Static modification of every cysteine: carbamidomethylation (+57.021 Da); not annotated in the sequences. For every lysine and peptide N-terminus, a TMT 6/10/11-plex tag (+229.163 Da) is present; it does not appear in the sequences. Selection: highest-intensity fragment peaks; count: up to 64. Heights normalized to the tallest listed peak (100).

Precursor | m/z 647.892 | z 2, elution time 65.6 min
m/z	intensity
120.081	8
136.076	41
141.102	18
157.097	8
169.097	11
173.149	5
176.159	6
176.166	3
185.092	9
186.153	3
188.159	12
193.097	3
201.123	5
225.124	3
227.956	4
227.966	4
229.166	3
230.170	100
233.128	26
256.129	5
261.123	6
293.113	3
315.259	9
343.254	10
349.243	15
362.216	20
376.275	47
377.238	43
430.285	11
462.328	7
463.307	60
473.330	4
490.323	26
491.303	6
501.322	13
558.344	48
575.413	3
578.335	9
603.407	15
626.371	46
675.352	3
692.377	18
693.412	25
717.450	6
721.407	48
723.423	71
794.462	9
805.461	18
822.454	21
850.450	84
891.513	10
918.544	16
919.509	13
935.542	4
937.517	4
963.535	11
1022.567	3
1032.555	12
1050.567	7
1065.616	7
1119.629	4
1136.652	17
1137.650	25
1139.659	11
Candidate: FLLNSDK (prob. 99%)
Formula: C54[13C]8H101N11[15N]2O16
Backbone bonds with an ion: 6 of 6
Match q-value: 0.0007
Protein match: AP-1 complex subunit gamma (AP-1gamma, Q7KVR8)
Order not shown by the fragments: none
Peak assignments: immonium F 120.081, whole tag 230.170, a1 349.243, y1 376.275, b1 377.238, a2 462.328, b2 490.323, y2 491.303, a3 575.413, y3 578.335, b3 603.407, y4-NH3 675.352, y4 692.377, b4 717.450, y5 805.461, a6 891.513, y6 918.544, b6 919.509

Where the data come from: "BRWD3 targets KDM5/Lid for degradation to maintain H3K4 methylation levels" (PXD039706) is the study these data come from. Organism: Drosophila melanogaster. Protease used: trypsin. Peptides were fragmented with HCD and the spectra were recorded on Orbitrap Fusion.